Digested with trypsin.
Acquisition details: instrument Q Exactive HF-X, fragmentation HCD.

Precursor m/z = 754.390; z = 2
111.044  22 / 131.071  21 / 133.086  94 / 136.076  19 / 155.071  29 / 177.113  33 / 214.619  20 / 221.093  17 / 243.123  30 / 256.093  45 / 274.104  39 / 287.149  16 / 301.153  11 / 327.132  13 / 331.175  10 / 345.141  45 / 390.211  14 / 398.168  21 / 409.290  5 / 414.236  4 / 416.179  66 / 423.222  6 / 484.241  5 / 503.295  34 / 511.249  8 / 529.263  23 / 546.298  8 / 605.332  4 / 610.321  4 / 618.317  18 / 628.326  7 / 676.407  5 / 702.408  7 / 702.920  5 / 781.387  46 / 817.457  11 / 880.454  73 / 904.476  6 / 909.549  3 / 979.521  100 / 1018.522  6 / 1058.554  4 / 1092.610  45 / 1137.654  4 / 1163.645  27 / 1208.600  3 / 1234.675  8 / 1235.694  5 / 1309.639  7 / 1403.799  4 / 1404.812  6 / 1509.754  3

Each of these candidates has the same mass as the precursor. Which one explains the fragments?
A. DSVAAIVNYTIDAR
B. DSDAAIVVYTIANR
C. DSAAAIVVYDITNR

DSAAAIVVYDITNR, option C. b and y ions matched to peaks: 0 for A, 0 for B and 14 for C.

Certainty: 99%
Identified fragments: y3 +TNR = 390.21, y4 +I = 503.30, y5 +D = 618.32, y6 +Y = 781.39, y7 +V = 880.45, y8 +V = 979.52, y9 +I = 1092.61, y10 +A = 1163.65, y11 +A = 1234.68, b3 +DSA = 274.10, b4 +A = 345.14, b5 +A = 416.18, b6 +I = 529.26, b7 +V = 628.33, b3-H2O = 256.09, b4-H2O = 327.13, b5-H2O = 398.17, b6-H2O = 511.25, b7-H2O = 610.32, int. SAAA = 301.15, immonium Y = 136.08